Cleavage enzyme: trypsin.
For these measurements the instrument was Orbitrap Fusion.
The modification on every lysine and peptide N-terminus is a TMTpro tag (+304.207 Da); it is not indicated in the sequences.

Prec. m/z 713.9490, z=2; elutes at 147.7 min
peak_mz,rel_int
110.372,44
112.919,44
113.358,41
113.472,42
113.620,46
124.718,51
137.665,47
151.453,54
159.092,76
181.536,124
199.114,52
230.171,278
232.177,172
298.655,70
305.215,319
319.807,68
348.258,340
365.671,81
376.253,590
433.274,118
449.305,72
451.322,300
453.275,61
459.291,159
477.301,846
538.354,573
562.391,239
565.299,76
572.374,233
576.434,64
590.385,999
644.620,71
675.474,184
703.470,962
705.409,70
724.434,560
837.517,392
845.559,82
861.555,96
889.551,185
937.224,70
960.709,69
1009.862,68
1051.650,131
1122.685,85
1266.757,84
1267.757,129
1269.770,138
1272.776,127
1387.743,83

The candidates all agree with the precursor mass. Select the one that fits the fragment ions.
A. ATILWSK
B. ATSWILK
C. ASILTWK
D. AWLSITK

Candidate A: ATILWSK. In terms of matched b and y ions, the counts are 10 for A, 4 for B, 3 for C and 3 for D.

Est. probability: 98%
Assigned peaks:
b_3	590.385
b_4	703.470
b_2	477.301
b_1	376.253
y_2	538.354
y_3	724.434
y_4	837.517
a_1	348.258
whole tag	305.215
y_1	451.322
a_3	562.391
b_3-H2O	572.374
b_5	889.551
a_4	675.474
b_2-H2O	459.291
y_6	1051.650
a_5	861.555
immonium W	159.092
a_2	449.305